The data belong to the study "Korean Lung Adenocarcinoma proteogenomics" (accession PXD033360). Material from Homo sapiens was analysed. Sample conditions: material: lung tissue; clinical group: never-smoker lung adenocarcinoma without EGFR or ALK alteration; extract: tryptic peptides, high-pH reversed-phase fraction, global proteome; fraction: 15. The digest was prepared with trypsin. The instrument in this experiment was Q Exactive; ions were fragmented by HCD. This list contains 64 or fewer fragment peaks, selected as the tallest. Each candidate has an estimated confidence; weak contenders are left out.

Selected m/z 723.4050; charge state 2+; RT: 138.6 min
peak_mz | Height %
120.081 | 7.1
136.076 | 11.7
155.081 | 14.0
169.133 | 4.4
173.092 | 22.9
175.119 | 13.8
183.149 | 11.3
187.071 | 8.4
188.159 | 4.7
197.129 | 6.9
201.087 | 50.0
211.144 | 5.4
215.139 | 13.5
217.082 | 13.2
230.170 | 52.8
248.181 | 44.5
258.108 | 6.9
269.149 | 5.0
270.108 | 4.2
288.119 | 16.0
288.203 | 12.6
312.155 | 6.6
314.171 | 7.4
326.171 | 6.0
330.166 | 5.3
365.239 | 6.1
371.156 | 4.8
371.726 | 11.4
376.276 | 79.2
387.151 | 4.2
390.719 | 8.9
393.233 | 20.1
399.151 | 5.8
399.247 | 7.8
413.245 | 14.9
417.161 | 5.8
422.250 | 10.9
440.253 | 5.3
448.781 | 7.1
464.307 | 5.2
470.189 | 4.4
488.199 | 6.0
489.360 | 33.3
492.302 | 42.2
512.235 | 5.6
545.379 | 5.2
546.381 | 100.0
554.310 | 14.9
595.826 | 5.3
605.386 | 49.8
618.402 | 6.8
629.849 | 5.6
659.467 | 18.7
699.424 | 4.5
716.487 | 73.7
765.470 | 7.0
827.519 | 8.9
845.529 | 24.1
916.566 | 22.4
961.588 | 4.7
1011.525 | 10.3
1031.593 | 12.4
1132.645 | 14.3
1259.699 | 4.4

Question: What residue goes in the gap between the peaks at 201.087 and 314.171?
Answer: The gap amounts to 113.084; the matching residue is leucine or isoleucine (L/I) at residue mass 113.084.

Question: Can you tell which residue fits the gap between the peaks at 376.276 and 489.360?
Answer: Spacing 113.084 -> leucine or isoleucine (L/I), residue mass 113.084.

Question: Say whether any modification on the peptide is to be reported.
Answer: Yes, a TMT 6/10/11-plex tag on K12.

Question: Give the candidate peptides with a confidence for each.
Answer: AEITDAEGLGLK[+229.1629]
Conf.: 0.99

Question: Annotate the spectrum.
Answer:
m/z 173.092: a2
m/z 187.071: internal-DA
m/z 197.129: internal-IT-18
m/z 201.087: b2
m/z 215.139: internal-IT
m/z 217.082: internal-TD
m/z 230.170: intact tag
m/z 258.108: internal-AEG
m/z 270.108: internal-TDA-18
m/z 288.119: internal-TDA
m/z 312.155: internal-ITD-18
m/z 314.171: b3
m/z 330.166: internal-ITD
m/z 376.276: y1
m/z 417.161: internal-TDAE
m/z 489.360: y2
m/z 512.235: b5-18
m/z 546.381: y3
m/z 659.467: y4
m/z 716.487: y5
m/z 827.519: y6-18
m/z 845.529: y6
m/z 916.566: y7
m/z 1031.593: y8
m/z 1132.645: y9